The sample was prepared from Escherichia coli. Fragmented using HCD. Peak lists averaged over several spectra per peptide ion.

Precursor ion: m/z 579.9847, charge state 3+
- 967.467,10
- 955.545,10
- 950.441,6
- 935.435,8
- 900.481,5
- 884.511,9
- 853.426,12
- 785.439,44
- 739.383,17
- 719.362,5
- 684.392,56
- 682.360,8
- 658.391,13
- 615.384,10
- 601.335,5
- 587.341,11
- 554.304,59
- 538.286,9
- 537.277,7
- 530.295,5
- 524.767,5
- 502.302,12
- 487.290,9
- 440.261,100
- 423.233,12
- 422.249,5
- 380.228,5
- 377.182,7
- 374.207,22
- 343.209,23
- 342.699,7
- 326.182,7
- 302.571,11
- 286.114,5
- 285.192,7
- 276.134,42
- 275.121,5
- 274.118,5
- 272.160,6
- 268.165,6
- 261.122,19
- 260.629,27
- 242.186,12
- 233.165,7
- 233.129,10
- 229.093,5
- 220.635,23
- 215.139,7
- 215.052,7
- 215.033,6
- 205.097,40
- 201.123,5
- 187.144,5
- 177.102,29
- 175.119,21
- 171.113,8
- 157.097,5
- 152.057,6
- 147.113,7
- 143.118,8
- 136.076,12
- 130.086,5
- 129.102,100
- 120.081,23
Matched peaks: y1 at 175.119, y3 at 343.209, y4 at 440.261, y4^2 at 220.635, y5 at 554.304, y6 at 682.360, y7 at 739.383, y8 at 853.426, y9 at 967.467, b1 at 157.097, b2 at 285.192, b5 at 658.391, y3-NH3 at 326.182, y4-H2O at 422.249, y4-NH3 at 423.233, y5-NH3 at 537.277, y9-NH3 at 950.441, b2-NH3 at 268.165, a1 at 129.102, internal NN at 229.093, internal PY-CO at 233.129, internal PY at 261.122, internal NNG at 286.114, internal PYL at 374.207, internal PYLL at 487.290, internal KPYL at 502.302, internal PYLLN at 601.335, immonium Y at 136.076
Match: [Carbamyl]-IKPYLLNNGQNPPAR - 0.80; IK[Carbamyl]PYLLNNGQNPPAR - 0.20
The fragments leave the site open.
Source protein: Succinate dehydrogenase iron-sulfur subunit (sdhB, P07014) | Residues: 117-131 | Organism: Escherichia coli